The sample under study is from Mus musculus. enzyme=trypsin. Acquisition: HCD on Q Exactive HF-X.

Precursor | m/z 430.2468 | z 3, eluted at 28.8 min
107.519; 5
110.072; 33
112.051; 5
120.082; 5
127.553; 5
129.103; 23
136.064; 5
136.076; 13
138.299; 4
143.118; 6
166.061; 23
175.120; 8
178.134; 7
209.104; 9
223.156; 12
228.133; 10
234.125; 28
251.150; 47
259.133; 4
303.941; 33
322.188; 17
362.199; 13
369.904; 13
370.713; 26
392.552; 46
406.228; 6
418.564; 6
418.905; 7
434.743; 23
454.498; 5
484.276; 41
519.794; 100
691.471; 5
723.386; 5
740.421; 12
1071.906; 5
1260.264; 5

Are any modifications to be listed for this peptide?
None to report.

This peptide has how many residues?
The peptide has 13 residues.

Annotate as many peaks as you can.
110.072 = Imm-H, 175.120 = y1, 209.104 = internal-HA, 223.156 = a2, 228.133 = internal-AVG, 251.150 = b2, 322.188 = b3, 362.199 = y7-NH3^2, 370.713 = y7^2, 392.552 = y12^3, 406.228 = y8^2, 434.743 = y9^2, 484.276 = y10^2, 519.794 = y11^2, 723.386 = y7-NH3, 740.421 = y7

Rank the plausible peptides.
- LHAVGAPGSARPR | 99%